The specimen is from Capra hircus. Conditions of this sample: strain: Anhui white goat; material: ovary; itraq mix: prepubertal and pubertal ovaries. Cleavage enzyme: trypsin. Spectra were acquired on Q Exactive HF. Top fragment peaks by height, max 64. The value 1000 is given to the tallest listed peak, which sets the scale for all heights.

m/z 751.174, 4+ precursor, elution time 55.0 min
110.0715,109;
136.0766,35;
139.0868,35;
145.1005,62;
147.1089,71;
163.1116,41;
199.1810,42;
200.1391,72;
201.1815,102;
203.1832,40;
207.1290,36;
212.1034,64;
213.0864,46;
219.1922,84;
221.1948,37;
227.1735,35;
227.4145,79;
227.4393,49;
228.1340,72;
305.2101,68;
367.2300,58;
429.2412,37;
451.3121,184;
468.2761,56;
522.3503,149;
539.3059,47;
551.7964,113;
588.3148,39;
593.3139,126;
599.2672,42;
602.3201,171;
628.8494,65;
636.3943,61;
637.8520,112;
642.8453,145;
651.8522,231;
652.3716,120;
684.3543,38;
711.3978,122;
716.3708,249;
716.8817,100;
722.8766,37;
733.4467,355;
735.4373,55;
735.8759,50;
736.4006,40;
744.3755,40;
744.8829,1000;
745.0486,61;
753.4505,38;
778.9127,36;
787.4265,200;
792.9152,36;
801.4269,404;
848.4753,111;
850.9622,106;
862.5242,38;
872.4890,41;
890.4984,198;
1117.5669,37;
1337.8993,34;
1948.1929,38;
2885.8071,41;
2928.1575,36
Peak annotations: 451.3121 y1 +K(+304.21) | 522.3503 y2 +A | 636.3943 y3 +N | 733.4467 y4 +P | 367.2300 y4++ | 848.4753 y5 +D | 468.2761 b1 +(+304.21)-Y | 539.3059 b2 +A | 753.4505 b4 +LT | 890.4984 b5 +H | 551.7964 b7++ +PD | 602.3201 b8++ +T | 651.8522 b9++ +V | 716.3708 b10++ +E | 744.8829 b11++ +G | 801.4269 b12++ +L | 850.9622 b13++ +V | 735.4373 b4-H2O | 872.4890 b5-H2O | 593.3139 b8-H2O++ | 642.8453 b9-H2O++ | 735.8759 b11-H2O++ | 199.1810 int(LI-CO) | 200.1391 int(IN-CO) | 212.1034 int(PN) | 213.0864 int(PD) | 227.1735 int(LI) | 228.1340 int(IN) | 599.2672 int(PDTVEG) | 110.0715 imm H | 136.0766 imm Y | 305.2101 tag ion
Putative peptide: (+304.21)-YALTHPDTVEGLVLINIDPNAK(+304.21) (confidence 99%)
Chemical formula: C122[13C]14H221N33[15N]2O40 | Intensity explained: 70% | Cleavages seen: 16 of 21 | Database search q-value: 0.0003 | Protein match: Protein NDRG2 (NDRG2, A0A8C2RU67) | Residues: 155-176 | Taxon: Capra hircus | Observed mass: 3000.667 Da | Order not fixed by the main ion series: L3-T4, P6-D7, L14-I17